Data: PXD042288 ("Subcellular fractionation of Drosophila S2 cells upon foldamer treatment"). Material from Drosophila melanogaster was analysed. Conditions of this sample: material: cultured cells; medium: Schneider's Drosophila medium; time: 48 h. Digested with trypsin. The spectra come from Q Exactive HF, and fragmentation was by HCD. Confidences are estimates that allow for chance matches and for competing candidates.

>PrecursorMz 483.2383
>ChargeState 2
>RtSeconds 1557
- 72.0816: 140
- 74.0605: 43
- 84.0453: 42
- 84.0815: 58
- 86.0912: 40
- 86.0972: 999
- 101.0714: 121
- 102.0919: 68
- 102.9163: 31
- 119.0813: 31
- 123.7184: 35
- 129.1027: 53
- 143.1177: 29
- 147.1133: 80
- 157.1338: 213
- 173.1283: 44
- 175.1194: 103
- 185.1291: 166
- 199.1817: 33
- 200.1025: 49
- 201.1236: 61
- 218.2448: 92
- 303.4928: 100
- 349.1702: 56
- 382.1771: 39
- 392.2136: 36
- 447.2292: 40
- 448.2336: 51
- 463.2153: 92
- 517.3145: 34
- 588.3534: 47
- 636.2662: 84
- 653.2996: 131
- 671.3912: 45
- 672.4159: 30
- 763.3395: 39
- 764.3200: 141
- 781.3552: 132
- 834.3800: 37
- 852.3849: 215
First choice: IAQW(+3.99)NSDK
P(correct): 90%
Other possibilities: -
Modified residues: oxidation to kynurenine on W4 | Formula: C41H64N12O15 | Theoretical neutral mass: 964.4614 Da | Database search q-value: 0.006 | Protein match: UDP-glucose 6-dehydrogenase (sgl, O02373) | Protein positions: 38-45 | Precursor neutral mass: 964.462 Da | Order not fixed by the main ion series: S6-D7
Peak annotations:
84.0453 immonium Q-NH3
84.0815 immonium K-NH3
86.0972 immonium L/I
101.0714 immonium Q
129.1027 y1-H2O+
147.1133 y1+
157.1338 a2+
185.1291 b2+
200.1025 int. AQ
349.1702 y3+
382.1771 y6-H2O++
463.2153 y4+
636.2662 y5-NH3+
653.2996 y5+
763.3395 y6-H2O+
764.3200 y6-NH3+
781.3552 y6+
834.3800 y7-H2O+
852.3849 y7+